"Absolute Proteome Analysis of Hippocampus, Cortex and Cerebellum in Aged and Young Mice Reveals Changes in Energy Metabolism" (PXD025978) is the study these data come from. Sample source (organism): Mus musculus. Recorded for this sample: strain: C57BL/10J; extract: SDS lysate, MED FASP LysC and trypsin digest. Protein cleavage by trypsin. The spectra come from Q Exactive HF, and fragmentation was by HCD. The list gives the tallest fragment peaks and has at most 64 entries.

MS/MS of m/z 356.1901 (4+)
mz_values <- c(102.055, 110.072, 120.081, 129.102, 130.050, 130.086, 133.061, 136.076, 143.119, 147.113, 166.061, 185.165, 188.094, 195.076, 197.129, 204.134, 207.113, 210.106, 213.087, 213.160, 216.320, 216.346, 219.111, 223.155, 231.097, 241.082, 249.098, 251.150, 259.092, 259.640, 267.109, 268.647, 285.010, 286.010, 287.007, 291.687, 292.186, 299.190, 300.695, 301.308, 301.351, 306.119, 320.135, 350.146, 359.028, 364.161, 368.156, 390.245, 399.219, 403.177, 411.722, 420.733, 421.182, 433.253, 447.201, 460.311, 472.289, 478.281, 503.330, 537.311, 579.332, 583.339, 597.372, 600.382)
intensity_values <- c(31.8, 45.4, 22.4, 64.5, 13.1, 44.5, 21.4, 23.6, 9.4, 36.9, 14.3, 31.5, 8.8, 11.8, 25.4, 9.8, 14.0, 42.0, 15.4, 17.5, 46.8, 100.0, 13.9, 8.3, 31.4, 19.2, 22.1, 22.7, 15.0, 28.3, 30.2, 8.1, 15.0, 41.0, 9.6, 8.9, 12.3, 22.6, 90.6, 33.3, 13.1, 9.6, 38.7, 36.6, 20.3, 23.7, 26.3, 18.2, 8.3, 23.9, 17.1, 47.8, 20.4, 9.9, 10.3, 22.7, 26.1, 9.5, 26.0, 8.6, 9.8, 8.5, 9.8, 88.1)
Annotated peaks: [(147.113, "y1 +K"), (390.245, "y3 +RS"), (503.330, "y4 +L"), (600.382, "y5 +P"), (300.695, "y5²⁺"), (267.109, "b2 +EH"), (368.156, "b3 +T"), (129.102, "y1-H2O"), (130.086, "y1-NH3"), (291.687, "y5-H2O²⁺"), (420.733, "y7-H2O²⁺"), (249.098, "b2-H2O"), (350.146, "b3-H2O"), (447.201, "b4-H2O"), (102.055, "a1"), (110.072, "imm. H")]
First choice: EHTPVEEPLRSK
Match confidence: confident
Modified residues: none; Formula: C61H100N18O21; Share of listed intensity explained: 39%; Backbone bonds with an ion: 6 of 11; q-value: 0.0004; Residues whose order the peaks leave open: E1-H2, P4-E7, R10-S11